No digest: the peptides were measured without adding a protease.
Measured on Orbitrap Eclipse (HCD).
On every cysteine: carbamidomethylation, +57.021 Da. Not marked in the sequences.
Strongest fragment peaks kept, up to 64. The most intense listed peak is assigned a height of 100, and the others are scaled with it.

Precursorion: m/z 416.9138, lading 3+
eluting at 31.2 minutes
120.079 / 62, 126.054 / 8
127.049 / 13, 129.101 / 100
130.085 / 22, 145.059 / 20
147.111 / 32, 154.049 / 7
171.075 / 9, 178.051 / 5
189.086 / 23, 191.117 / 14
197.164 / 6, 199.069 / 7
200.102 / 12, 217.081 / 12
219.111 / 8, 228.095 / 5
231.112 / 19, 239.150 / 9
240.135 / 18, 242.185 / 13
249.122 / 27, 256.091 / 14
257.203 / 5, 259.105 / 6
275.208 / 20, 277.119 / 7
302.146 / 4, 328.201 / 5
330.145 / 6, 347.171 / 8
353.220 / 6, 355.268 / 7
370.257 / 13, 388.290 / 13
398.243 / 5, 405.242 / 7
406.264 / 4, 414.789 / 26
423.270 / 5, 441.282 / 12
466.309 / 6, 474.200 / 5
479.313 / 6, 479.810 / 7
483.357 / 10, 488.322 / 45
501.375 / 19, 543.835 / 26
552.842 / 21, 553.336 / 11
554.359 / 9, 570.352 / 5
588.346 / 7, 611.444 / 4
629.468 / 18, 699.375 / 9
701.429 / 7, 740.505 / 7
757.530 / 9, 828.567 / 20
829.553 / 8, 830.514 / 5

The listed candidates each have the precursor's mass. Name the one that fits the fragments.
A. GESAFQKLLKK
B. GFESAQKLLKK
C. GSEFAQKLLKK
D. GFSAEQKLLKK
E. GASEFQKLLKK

C = GSEFAQKLLKK. The b and y ions that match come to 7 for A, 8 for B, 11 for C, 7 for D and 6 for E.

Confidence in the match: 0.99
Matched peaks: 120.079 F immonium; 127.049 b2-H2O+; 129.101 y1-H2O+; 130.085 y1-NH3+; 145.059 b2+; 147.111 y1+; 189.086 internal-SE-CO; 191.117 internal-FA-CO; 199.069 internal-SE-H2O; 200.102 internal-AQ; 217.081 internal-SE; 219.111 internal-FA; 242.185 internal-KL; 249.122 internal-EF-CO; 256.091 b3-H2O+; 259.105 internal-EF-H2O; 275.208 y2+; 277.119 internal-EF; 347.171 internal-FAQ; 355.268 internal-KLL; 388.290 y3+; 414.789 y7++; 441.282 internal-AQKL; 474.200 b5-H2O+; 479.810 y8-NH3++; 488.322 y8++; 501.375 y4+; 543.835 y9-H2O++; 552.842 y9++; 629.468 y5+; 740.505 y6-NH3+; 757.530 y6+; 828.567 y7+